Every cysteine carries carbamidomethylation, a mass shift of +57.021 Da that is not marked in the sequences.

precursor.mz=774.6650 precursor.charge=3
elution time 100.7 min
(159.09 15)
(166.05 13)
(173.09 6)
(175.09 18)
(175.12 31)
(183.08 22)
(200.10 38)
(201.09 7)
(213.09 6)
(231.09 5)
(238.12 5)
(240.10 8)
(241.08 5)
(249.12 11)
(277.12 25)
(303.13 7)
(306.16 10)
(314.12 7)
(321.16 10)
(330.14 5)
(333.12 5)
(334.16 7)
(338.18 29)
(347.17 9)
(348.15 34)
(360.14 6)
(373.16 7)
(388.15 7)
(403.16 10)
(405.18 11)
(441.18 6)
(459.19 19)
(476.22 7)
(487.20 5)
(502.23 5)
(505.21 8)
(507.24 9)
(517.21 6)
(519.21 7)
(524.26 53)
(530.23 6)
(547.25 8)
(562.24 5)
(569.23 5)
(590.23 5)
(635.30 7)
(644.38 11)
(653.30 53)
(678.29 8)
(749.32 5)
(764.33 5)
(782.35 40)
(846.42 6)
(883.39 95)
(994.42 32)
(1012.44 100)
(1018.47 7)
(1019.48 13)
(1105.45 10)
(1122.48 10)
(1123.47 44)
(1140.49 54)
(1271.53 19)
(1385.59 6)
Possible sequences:
  AQFEAMATSNMQETEEWYR (prob. 99%)
Calculated mass: 2320.9729 Da
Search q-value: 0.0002
Stretches of unproven order: A1-Q2, T8-S9
Peak assignments:
(159.09 15) (imm. W)
(166.05 13) (n/a)
(173.09 6) (int AT)
(175.09 18) (n/a)
(175.12 31) (y1)
(183.08 22) (b2-NH3)
(200.10 38) (b2)
(201.09 7) (int EA)
(213.09 6) (n/a)
(231.09 5) (n/a)
(238.12 5) (n/a)
(240.10 8) (n/a)
(241.08 5) (n/a)
(249.12 11) (int FE-CO)
(277.12 25) (int FE)
(303.13 7) (int TSN)
(306.16 10) (n/a)
(314.12 7) (n/a)
(321.16 10) (y2-NH3)
(330.14 5) (b3-NH3)
(333.12 5) (int SNM)
(334.16 7) (n/a)
(338.18 29) (y2)
(347.17 9) (b3)
(348.15 34) (int FEA)
(360.14 6) (int ETE)
(373.16 7) (n/a)
(388.15 7) (n/a)
(403.16 10) (n/a)
(405.18 11) (int QFE)
(441.18 6) (n/a)
(459.19 19) (b4-NH3)
(476.22 7) (b4)
(487.20 5) (n/a)
(502.23 5) (n/a)
(505.21 8) (n/a)
(507.24 9) (y3-NH3)
(517.21 6) (n/a)
(519.21 7) (n/a)
(524.26 53) (y3)
(530.23 6) (b5-NH3)
(547.25 8) (b5)
(562.24 5) (y8-NH3++)
(569.23 5) (n/a)
(590.23 5) (n/a)
(635.30 7) (y4-H2O)
(644.38 11) (n/a)
(653.30 53) (y4)
(678.29 8) (b6)
(749.32 5) (b7)
(764.33 5) (y5-H2O)
(782.35 40) (y5)
(846.42 6) (n/a)
(883.39 95) (y6)
(994.42 32) (y7-H2O)
(1012.44 100) (y7)
(1018.47 7) (n/a)
(1019.48 13) (n/a)
(1105.45 10) (n/a)
(1122.48 10) (y8-H2O)
(1123.47 44) (y8-NH3)
(1140.49 54) (y8)
(1271.53 19) (y9)
(1385.59 6) (y10)

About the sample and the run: Digestion: trypsin. The measurements were made on Q Exactive.